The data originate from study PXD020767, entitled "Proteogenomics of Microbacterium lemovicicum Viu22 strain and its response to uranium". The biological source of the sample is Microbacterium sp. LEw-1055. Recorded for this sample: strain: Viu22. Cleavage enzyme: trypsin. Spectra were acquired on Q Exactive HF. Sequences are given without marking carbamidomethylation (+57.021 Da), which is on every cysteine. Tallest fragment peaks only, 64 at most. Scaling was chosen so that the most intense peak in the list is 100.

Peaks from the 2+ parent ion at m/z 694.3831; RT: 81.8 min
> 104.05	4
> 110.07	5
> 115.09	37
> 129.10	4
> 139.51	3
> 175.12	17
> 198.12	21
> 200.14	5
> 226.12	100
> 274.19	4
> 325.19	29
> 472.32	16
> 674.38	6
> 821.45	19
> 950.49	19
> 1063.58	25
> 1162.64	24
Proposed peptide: PQVLEFSDVVVR
Confidence: 99%
Mods: none
Molecular formula: C63H102N16O19
Monoisotopic mass: 1386.7507 Da
Precursor mass error: +0.7 ppm
Labelled peaks:
226.12	b2
325.19	b3
1063.58	y9
1162.64	y10
198.12	a2
950.49	y8
821.45	y7
175.12	y1
472.32	y4
674.38	y6
274.19	y2